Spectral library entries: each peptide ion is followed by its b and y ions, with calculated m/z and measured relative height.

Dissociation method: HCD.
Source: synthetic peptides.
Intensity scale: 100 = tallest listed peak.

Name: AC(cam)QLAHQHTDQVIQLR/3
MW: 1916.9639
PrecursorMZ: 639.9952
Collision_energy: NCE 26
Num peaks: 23
232.075 53 b2
360.134 27 b3
416.262 12 y3
473.218 10 b4
473.719 20 b8²⁺
524.243 29 b9²⁺
529.346 27 y4
581.757 50 b10²⁺
619.336 19 y10²⁺
628.414 21 y5
645.786 37 b11²⁺
681.314 16 b6
687.865 61 y11²⁺
695.320 13 b12²⁺
723.384 82 y12²⁺
756.473 29 y6
779.926 83 y13²⁺
809.372 9 b7
815.891 11 b14²⁺
843.955 100 y14²⁺
871.500 33 y7
972.547 25 y8
1047.479 12 b9

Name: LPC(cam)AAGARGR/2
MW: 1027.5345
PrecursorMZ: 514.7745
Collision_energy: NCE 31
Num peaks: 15
175.119 7 y1
211.144 7 b2
232.140 2 y2
329.691 2 y7²⁺
371.175 5 b3
409.706 22 y8²⁺
442.212 2 b4
458.233 100 y9²⁺
513.249 1 b5
516.300 7 y5
587.337 3 y6
658.374 8 y7
818.405 10 y8
854.430 3 b9
915.458 2 y9

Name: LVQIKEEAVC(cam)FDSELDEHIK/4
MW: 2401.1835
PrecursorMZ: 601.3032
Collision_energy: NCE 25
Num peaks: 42
147.113 9 y1
213.160 41 b2
260.197 3 y2
263.653 1 y4²⁺
321.166 2 y5²⁺
341.218 13 b3
377.708 5 y6²⁺
397.256 2 y3
411.531 1 y10³⁺
454.302 2 b4
456.263 6 b8²⁺
464.875 7 y11³⁺
485.746 7 y8²⁺
497.898 4 y12³⁺
505.798 3 b9²⁺
526.298 10 y4
543.259 5 y9²⁺
585.813 4 b10²⁺
616.793 18 y10²⁺
641.325 21 y5
650.303 7 y16³⁺
687.998 16 y17³⁺
696.809 50 y11²⁺
716.861 2 b12²⁺
730.684 100 y18³⁺
746.343 14 y12²⁺
754.409 23 y6
760.377 1 b13²⁺
763.707 30 y19³⁺
781.861 4 y13²⁺
840.483 3 b7
846.383 1 y14²⁺
883.452 6 y7
910.904 7 y15²⁺
911.520 15 b8
970.484 15 y8
974.951 5 y16²⁺
1010.588 6 b9
1031.494 2 y17²⁺
1085.511 14 y9
1232.579 7 y10
1392.610 2 y11

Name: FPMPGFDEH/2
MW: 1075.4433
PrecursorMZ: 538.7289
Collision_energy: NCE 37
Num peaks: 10
156.077 100 y1
245.128 24 b2
285.119 11 y2
351.148 14 y6²⁺
376.169 1 b3
400.146 8 y3
547.215 8 y4
604.236 14 y5
701.289 53 y6
832.329 6 y7

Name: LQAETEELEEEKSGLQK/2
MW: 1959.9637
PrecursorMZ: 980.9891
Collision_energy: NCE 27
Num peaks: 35
147.113 7 y1
242.150 77 b2
275.171 17 y2
313.187 35 b3
388.255 3 y3
442.230 19 b4
445.277 14 y4
532.309 31 y5
543.277 9 b5
660.404 21 y6
672.320 13 b6
760.378 17 y13²⁺
787.365 3 b14²⁺
789.446 25 y7
801.362 15 b7
824.899 21 y14²⁺
860.418 100 y15²⁺
907.936 10 b16²⁺
914.447 12 b8
918.489 35 y8
924.447 22 y16²⁺
1043.489 9 b9
1047.532 54 y9
1160.616 43 y10
1172.532 8 b10
1289.658 35 y11
1301.574 9 b11
1418.701 31 y12
1429.669 3 b12
1516.701 6 b13
1519.749 38 y13
1573.723 5 b14
1648.791 18 y14
1686.807 11 b15
1719.828 47 y15

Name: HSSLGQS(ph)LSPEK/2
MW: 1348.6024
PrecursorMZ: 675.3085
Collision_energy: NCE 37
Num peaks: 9
147.113 52 y1
225.098 100 b2
276.155 14 y2
312.130 17 b3
373.208 52 y3
425.214 16 b4
460.240 9 y4
482.236 10 b5
610.294 17 b6

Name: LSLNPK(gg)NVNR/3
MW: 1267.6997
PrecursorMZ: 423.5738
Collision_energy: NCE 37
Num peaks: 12
175.119 33 y1
201.123 41 b2
289.162 20 y2
372.709 3 y5²⁺
388.230 24 y3
421.236 88 y6²⁺
428.250 6 b4
502.273 100 y4
525.303 4 b5
744.411 28 y5
841.464 83 y6
955.507 17 y7

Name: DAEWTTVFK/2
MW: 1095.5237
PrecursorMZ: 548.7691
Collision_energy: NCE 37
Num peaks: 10
147.113 33 y1
187.071 98 b2
294.181 100 y2
316.114 19 b3
393.250 31 y3
494.297 37 y4
502.193 2 b4
595.345 64 y5
781.424 44 y6
910.467 15 y7

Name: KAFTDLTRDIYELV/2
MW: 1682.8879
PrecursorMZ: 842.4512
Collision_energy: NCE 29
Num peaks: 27
118.086 4 y1
200.139 7 b2
231.170 14 y2
347.208 4 b3
360.213 1 y3
448.255 2 b4
523.276 2 y4
524.775 7 b9²⁺
563.282 8 b5
581.317 10 b10²⁺
662.848 16 b11²⁺
676.366 4 b6
727.370 100 b12²⁺
777.414 2 b7
783.912 71 b13²⁺
907.488 2 y7
933.515 1 b8
1008.536 6 y8
1048.542 5 b9
1121.620 7 y9
1161.626 8 b10
1236.647 6 y10
1324.690 4 b11
1337.695 7 y11
1453.732 5 b12
1484.763 5 y12
1555.800 2 y13